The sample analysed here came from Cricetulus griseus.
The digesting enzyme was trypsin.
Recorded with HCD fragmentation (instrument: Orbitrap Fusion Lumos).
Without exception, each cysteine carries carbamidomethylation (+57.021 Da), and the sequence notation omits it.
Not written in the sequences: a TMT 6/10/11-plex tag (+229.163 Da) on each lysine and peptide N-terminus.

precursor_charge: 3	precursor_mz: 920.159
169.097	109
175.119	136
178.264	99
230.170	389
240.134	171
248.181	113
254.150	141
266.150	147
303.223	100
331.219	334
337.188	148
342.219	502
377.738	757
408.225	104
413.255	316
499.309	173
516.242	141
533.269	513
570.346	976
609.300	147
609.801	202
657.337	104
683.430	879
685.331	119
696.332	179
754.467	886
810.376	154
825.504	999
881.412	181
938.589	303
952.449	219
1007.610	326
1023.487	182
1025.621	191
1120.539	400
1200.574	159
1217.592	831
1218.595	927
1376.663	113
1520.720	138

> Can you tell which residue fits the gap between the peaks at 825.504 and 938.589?
Spacing 113.085 -> leucine or isoleucine (L/I), residue mass 113.084.

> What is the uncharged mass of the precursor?
It comes to 2757.455 Da, via (m/z − 1.00728) × 3.

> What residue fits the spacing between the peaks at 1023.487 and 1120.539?
The residue matching the gap of 97.052 is proline (P), residue mass 97.053.

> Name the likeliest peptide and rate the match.
TPAALAALSLTGSGTPPAAANYPSSSR [0.99]

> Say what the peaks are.
175.12 -> y1, 533.27 -> y5, 696.33 -> y6, 810.38 -> y7, 881.41 -> y8, 952.45 -> y9, 1023.49 -> y10, 1120.54 -> y11, 1217.59 -> y12, 609.30 -> y12++, 331.22 -> b1, 499.31 -> b3, 570.35 -> b4, 683.43 -> b5, 754.47 -> b6, 825.50 -> b7, 938.59 -> b8, 1025.62 -> b9, 516.24 -> y5-NH3, 1200.57 -> y12-NH3, 1007.61 -> b9-H2O, 303.22 -> a1, 169.10 -> int PA, 240.13 -> int PAA, 266.15 -> int PPA, 337.19 -> int PPAA, 408.23 -> int PPAAA, 230.17 -> intact tag, 609.80 -> y12++ M+1, 1218.60 -> y12 M+1